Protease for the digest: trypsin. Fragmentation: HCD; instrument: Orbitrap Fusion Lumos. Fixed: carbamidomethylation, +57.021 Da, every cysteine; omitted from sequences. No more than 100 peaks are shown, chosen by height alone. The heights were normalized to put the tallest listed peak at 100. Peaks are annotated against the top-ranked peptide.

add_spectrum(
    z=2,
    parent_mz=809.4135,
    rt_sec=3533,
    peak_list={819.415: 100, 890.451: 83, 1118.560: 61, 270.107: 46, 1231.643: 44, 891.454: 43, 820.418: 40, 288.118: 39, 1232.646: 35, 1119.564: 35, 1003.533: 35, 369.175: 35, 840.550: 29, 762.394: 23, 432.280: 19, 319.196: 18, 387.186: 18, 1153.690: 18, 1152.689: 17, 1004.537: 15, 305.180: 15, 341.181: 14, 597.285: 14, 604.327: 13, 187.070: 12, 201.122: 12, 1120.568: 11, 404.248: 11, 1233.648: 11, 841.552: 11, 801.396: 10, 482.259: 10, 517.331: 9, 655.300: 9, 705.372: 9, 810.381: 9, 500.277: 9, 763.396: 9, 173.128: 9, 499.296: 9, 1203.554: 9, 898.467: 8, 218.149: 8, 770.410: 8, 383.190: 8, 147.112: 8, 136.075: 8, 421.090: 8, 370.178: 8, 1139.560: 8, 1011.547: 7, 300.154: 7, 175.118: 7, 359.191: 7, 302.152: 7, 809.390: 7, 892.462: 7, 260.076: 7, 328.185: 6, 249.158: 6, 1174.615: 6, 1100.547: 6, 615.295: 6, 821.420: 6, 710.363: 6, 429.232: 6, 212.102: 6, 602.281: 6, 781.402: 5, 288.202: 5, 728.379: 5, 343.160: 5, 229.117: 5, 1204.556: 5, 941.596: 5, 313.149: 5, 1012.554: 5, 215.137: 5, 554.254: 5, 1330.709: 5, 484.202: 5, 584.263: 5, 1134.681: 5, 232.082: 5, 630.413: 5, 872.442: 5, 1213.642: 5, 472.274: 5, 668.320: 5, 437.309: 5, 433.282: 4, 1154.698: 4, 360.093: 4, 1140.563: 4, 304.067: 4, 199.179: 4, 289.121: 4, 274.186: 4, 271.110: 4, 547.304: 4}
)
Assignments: [(147.112, "y1"), (218.149, "y2"), (319.196, "y3"), (432.280, "y4"), (547.304, "y5"), (604.327, "y6"), (705.372, "y7"), (762.394, "y8"), (819.415, "y9"), (890.451, "y10"), (1003.533, "y11"), (1118.560, "y12"), (1231.643, "y13"), (1330.709, "y14"), (187.070, "b2"), (288.118, "b3"), (387.186, "b4"), (615.295, "b6"), (728.379, "b7"), (201.122, "y2-NH3"), (801.396, "y9-H2O"), (872.442, "y10-H2O"), (1100.547, "y12-H2O"), (1213.642, "y13-H2O"), (270.107, "b3-H2O"), (369.175, "b4-H2O"), (482.259, "b5-H2O"), (597.285, "b6-H2O"), (710.363, "b7-H2O"), (781.402, "b8-H2O"), (359.191, "a4"), (215.137, "int. LT"), (229.117, "int. LD"), (300.154, "int. DLA"), (328.185, "int. VLD"), (429.232, "int. TVLD"), (271.110, "b3-H2O isotope"), (289.121, "b3 isotope"), (370.178, "b4-H2O isotope"), (433.282, "y4 isotope"), (763.396, "y8 isotope"), (820.418, "y9 isotope"), (821.420, "y9 2nd isotope"), (891.454, "y10 isotope"), (892.462, "y10 2nd isotope"), (1004.537, "y11 isotope"), (1119.564, "y12 isotope"), (1120.568, "y12 2nd isotope"), (1232.646, "y13 isotope"), (1233.648, "y13 2nd isotope")]
Sequence: GQ[Deamidated]TVLDLAGGTGDLTAK
P(correct): 98%
Formula: C68H116N18O27
Theoretical neutral mass: 1616.8257 Da
Cleavages seen: 15 of 16
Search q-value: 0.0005